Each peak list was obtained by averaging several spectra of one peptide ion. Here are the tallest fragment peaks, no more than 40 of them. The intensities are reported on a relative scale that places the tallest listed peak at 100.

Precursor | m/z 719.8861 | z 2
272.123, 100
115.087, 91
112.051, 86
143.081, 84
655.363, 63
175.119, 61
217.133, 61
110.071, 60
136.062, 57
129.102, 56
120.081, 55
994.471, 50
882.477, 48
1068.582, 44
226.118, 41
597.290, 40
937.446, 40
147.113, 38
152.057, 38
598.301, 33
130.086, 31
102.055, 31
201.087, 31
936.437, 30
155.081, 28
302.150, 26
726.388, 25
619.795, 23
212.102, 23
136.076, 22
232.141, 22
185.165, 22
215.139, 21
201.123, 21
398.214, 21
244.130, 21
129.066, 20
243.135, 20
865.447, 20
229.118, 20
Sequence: AAEVSVGVITNHNK
Certainty: high
Elemental formula: C61H103N19O21
Backbone bonds with an ion: 7 of 13
Labelled peaks:
272.123: b3
115.087: a2
143.081: b2
110.071: imm H
129.102: y1-H2O
882.477: y8
1068.582: y10
147.113: y1
130.086: y1-NH3
102.055: imm E
726.388: y6
398.214: y3
244.130: a3
865.447: y8-NH3

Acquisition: Sample organism: Escherichia coli. Method used for fragmentation: HCD.